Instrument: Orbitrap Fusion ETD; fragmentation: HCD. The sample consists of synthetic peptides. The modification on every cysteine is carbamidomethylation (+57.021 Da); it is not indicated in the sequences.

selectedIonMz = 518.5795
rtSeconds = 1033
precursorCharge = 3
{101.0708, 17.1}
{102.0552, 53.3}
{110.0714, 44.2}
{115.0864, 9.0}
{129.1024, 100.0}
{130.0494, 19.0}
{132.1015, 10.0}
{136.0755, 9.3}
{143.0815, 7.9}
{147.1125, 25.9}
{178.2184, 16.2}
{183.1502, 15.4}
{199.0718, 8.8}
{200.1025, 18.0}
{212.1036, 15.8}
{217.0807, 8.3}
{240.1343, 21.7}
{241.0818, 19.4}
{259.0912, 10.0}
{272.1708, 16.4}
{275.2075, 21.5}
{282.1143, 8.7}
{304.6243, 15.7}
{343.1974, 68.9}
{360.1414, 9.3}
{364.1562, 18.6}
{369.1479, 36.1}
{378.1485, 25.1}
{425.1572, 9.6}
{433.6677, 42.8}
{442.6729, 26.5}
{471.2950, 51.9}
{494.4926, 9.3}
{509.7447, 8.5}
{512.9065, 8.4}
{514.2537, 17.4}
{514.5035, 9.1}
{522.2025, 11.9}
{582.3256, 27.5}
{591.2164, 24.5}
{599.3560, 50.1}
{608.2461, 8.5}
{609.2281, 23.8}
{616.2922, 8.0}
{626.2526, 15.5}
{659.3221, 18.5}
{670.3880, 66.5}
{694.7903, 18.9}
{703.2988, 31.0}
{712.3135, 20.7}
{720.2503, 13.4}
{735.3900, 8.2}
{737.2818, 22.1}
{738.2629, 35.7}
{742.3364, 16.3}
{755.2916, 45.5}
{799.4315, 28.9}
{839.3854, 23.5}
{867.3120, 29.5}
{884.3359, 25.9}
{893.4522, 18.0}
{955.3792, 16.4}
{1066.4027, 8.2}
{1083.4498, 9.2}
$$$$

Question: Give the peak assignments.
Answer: 132.1015 y1 | 343.1974 y3 | 471.2950 y4 | 599.3560 y5 | 670.3880 y6 | 799.4315 y7 | 626.2526 b6 | 755.2916 b7 | 378.1485 b7²⁺ | 884.3359 b8 | 442.6729 b8²⁺ | 955.3792 b9 | 1083.4498 b10 | 582.3256 y5-NH3 | 241.0818 b2-NH3 | 522.2025 b5-NH3 | 608.2461 b6-H2O | 609.2281 b6-NH3 | 304.6243 b6-H2O²⁺ | 737.2818 b7-H2O | 738.2629 b7-NH3 | 369.1479 b7-H2O²⁺ | 867.3120 b8-NH3 | 433.6677 b8-H2O²⁺ | 1066.4027 b10-NH3 | 703.2988 b13-NH3²⁺ | 101.0708 a1 | 512.9065 precursor-NH3³⁺ | 199.0718 internal SE-H2O | 200.1025 internal AQ | 212.1036 internal PN | 217.0807 internal SE | 259.0912 internal EE | 282.1143 internal HSG | 102.0552 imm(E) | 110.0714 imm(H)

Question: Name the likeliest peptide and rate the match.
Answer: QEHSGSEEAQKPNL
Estimated probability: 0.99
Lower-ranked matches: none in contention

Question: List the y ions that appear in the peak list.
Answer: y1, y3, y4, y5, y6 and y7.